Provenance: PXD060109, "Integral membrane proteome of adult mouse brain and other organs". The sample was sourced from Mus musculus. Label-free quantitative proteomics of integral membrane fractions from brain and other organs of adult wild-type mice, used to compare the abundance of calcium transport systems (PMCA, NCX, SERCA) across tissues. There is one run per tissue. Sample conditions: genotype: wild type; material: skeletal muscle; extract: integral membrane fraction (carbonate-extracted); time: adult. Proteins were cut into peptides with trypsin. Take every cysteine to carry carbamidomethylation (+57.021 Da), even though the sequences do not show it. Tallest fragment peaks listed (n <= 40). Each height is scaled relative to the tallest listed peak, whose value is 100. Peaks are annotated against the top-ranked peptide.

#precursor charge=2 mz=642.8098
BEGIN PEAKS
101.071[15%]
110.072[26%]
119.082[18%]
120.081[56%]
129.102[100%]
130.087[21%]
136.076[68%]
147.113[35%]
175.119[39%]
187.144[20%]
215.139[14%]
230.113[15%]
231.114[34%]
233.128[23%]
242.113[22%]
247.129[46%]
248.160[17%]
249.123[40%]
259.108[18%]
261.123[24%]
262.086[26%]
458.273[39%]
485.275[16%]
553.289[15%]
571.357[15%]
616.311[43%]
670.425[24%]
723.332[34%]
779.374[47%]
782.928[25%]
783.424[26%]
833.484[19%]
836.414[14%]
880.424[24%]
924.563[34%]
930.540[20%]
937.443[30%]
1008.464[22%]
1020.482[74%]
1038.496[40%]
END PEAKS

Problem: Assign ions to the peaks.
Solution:
247.13 y2 +LD
485.28 b5
616.31 b6 +M
779.37 b7 +Y
880.42 b8 +T
937.44 b9 +G
1038.50 b10 +T
1020.48 b10-H2O
136.08 imm. Y

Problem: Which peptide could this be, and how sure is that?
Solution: KGADIMYTGTLD 99%

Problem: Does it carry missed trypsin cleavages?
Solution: Missed cleavage count: 1; located after K1.

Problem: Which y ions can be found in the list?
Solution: y2.